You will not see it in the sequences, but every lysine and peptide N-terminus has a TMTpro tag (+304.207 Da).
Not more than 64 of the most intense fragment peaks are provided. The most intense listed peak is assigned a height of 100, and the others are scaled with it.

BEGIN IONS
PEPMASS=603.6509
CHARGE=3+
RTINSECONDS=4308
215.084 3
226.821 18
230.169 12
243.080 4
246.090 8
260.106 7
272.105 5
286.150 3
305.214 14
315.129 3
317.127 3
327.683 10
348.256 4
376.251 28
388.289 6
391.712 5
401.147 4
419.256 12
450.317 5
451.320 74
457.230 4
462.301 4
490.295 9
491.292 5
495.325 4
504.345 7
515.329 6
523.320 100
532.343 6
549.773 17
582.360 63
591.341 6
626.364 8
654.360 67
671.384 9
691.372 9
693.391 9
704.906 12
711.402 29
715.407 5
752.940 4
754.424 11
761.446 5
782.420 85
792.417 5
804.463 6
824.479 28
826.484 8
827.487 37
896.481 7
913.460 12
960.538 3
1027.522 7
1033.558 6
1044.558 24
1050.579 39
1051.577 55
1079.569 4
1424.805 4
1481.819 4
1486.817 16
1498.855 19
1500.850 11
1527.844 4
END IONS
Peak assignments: 523.320 -> b2+ | 782.420 -> b4+ | 451.320 -> y1+ | 654.360 -> b3+ | 582.360 -> y2+ | 711.402 -> y3+ | 376.251 -> b1+ | 305.214 -> cleaved tag | 913.460 -> b5+ | 754.424 -> a4+ | 693.391 -> y3-H2O+ | 626.364 -> a3+ | 246.090 -> int MN | 260.106 -> int MQ | 896.481 -> y5+ | 348.256 -> a1+ | 495.325 -> a2+ | 317.127 -> int MNA | 315.129 -> int NAE
Interpretation: AFMQMNAEMK
Probability correct: 0.99
Formula: C66[13C]14H131N15[15N]4O21S3; Theoretical neutral mass: 1807.9280 Da; Backbone bonds with an ion: 8 of 9; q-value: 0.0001; From protein: Chaperone protein HtpG (htpG, P61184); Position in protein: 103-112; Order taken from the database: N6-A7

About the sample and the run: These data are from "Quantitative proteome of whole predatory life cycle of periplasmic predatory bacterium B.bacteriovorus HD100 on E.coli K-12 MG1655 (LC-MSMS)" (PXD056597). The sample originates from Bdellovibrio bacteriovorus HD100. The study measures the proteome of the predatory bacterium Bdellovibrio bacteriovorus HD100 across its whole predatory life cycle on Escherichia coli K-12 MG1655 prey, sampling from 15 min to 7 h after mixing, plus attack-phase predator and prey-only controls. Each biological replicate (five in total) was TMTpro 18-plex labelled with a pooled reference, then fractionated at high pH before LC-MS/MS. Experimental condition: strain: HD100 and K-12 MG1655; material: cell pellet; genotype: wild type; medium: Ca/HEPES buffer. Protease: trypsin. Which instrument? Orbitrap Fusion Lumos.